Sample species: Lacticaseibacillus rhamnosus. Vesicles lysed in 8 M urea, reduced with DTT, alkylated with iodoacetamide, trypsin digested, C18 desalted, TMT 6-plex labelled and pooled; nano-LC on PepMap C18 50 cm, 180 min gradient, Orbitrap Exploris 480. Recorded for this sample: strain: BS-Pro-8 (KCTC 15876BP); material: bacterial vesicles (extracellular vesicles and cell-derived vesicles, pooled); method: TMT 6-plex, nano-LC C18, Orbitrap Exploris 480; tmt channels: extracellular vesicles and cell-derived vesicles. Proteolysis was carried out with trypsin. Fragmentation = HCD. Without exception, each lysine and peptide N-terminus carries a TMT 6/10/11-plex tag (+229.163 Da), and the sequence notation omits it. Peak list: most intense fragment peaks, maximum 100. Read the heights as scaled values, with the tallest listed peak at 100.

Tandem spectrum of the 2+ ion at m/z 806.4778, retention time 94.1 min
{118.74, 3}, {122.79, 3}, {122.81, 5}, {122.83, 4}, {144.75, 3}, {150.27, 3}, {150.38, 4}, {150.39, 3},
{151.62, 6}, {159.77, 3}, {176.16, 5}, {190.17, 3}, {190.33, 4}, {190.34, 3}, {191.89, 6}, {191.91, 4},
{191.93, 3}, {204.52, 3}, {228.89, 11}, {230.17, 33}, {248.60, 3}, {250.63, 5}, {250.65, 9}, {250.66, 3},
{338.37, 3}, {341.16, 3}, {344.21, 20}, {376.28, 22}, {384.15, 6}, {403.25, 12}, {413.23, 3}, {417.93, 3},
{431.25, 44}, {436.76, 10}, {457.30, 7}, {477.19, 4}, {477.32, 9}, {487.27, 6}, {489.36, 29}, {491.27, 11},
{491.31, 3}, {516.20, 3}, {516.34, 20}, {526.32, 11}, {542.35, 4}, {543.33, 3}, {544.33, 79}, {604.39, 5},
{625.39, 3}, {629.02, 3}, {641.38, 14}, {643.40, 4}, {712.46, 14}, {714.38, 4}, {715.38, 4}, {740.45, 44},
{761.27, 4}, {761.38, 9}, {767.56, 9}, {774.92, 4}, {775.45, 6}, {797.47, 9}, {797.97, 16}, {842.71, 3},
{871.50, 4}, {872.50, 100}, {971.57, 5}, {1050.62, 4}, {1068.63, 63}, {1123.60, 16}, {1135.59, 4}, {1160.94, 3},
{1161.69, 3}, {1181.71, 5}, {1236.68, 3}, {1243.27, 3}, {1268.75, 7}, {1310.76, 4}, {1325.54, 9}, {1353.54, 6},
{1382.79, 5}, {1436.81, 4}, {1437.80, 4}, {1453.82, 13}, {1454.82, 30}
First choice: NSLPVPGNDLK (confidence 0.99)
Modified residues: only the fixed ones
Elemental formula: C66[13C]8H124N16[15N]2O21
Monoisotopic mass: 1610.9398 Da
Mass error: +0.8 ppm
Observed mass: 1610.941 Da
Cleavage: one end was not made by the enzyme
Identified fragments: y1 at 376.28, y2 at 489.36, y3 at 604.39, y5 at 775.45, y6 at 872.50, y6^2+ at 436.76, y7 at 971.57, y8 at 1068.63, y9 at 1181.71, y10 at 1268.75, b1 at 344.21, b2 at 431.25, b3 at 544.33, b4 at 641.38, b5 at 740.45, b9 at 1123.60, b10 at 1236.68, y8-H2O at 1050.62, b2-H2O at 413.23, b3-H2O at 526.32, a2 at 403.25, a3 at 516.34, a5 at 712.46, parent-H2O^2+ at 797.47, parent-NH3^2+ at 797.97, internal PGND at 384.15, whole tag at 230.17